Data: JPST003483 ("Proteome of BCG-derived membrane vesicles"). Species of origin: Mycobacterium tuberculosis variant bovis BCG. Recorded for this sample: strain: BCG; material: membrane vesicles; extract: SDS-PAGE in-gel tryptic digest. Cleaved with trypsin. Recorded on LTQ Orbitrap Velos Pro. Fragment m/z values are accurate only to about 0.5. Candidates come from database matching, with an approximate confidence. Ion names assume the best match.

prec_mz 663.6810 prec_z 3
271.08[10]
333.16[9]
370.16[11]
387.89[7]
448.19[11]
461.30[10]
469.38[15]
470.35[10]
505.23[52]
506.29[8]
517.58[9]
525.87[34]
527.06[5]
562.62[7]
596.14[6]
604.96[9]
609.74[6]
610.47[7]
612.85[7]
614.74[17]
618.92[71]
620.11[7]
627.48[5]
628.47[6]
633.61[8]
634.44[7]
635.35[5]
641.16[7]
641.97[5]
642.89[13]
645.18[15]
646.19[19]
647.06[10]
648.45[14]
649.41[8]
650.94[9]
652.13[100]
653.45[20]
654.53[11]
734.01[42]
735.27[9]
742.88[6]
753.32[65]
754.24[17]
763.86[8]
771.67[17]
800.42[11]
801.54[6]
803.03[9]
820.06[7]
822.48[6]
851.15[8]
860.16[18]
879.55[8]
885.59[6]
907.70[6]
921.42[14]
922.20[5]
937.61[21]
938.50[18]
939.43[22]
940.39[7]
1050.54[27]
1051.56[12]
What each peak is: y3 +TGR at 333.16, y4 +D at 448.19, y5 +G at 505.23, y6 +F at 652.13, y7 +T at 753.32, y8 +W at 939.43, y15^2 at 860.16, b2 +(cam)-VN at 271.08, b3 +V at 370.16, b7 at 822.48, b8 +D at 937.61, b8^2 at 469.38, b9 +L at 1050.54, b9^2 at 525.87, b10^2 +W at 618.92, b12^2 +TF at 742.88, b13^2 +G at 771.67, b15^2 +DT at 879.55, y7-H2O at 735.27, y8-H2O at 921.42, b12-H2O^2 at 734.01, b14-H2O^2 at 820.06, y5 isotope at 506.29, y7 isotope at 754.24, y8 isotope at 940.39, b9 isotope at 1051.56
Peptide candidates: {"(cam)-VNVKPQVDLWTFGDTGR": 0.65}